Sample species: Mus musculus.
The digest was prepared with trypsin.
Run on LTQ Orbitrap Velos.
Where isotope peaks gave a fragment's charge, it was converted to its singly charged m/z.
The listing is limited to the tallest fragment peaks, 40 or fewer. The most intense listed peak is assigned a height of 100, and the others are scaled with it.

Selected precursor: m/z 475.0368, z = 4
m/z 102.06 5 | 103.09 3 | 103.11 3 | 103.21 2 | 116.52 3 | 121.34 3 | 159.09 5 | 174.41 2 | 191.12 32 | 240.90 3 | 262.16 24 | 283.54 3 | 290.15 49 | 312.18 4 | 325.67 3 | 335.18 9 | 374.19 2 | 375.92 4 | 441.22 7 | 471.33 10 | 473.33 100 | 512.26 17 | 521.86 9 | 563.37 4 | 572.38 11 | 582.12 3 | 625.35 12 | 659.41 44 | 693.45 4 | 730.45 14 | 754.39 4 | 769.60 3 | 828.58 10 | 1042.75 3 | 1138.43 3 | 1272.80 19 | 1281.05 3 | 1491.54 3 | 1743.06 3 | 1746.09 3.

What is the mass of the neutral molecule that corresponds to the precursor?
1896.118 Da, the result of (m/z minus 1.00728) times 4.

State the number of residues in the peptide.
12 residues long.

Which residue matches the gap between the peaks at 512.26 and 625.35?
The distance between the peaks is 113.09, which fits the residue mass of leucine or isoleucine (L/I), 113.08.

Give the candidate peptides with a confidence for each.
1) [+229.1629]-LK[+229.1629]QITTELAEHR (99%)

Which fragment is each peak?
102.06 [immonium E], 312.18 [y2], 441.22 [y3], 471.33 [b4++], 512.26 [y4], 521.86 [b5++], 563.37 [b6-H2O++], 572.38 [b6++], 625.35 [y5], 693.45 [b8++], 754.39 [y6], 828.58 [b3], 1272.80 [b7]